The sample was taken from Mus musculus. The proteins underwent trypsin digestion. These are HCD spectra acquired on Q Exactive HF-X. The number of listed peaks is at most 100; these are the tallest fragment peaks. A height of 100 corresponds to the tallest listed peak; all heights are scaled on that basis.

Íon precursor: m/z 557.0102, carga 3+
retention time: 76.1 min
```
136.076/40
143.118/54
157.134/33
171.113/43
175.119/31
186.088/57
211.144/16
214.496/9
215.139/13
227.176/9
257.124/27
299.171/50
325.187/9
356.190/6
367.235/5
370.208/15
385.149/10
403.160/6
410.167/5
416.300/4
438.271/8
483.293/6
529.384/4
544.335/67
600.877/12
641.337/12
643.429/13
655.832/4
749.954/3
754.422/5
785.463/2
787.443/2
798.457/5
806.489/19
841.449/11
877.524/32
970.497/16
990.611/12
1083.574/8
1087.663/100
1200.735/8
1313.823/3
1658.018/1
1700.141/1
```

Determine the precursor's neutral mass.
Neutral mass = 3 × (m/z − 1.00728) = 1668.009 Da.

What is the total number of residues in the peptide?
It contains 15 residues.

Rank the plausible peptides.
  VAGQLLPLAYNLLKR (confident)

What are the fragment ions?
- 175.12: y1 +R
- 416.30: y3 +LK
- 529.38: y4 +L
- 643.43: y5 +N
- 806.49: y6 +Y
- 877.52: y7 +A
- 990.61: y8 +L
- 1087.66: y9 +P
- 544.34: y9 2+
- 1200.74: y10 +L
- 600.88: y10 2+
- 1313.82: y11 +L
- 749.95: y13 2+ +GQ
- 785.46: y14 2+ +A
- 171.11: b2 +VA
- 356.19: b4 +GQ
- 143.12: a2
- 186.09: int. GQ
- 211.14: int. LP
- 227.18: int. LL
- 257.12: int. AGQ
- 299.17: int. GQL
- 370.21: int. AGQL
- 136.08: immonium Y

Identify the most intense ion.
The m/z 1087.663 peak is y9, meaning the last 9 residues (PLAYNLLKR), charge 1+.

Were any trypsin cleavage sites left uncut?
1 in total, after K14.

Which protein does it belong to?
Histone PARylation factor 1 (Hpf1, Q8CFE2), residues 308 to 322.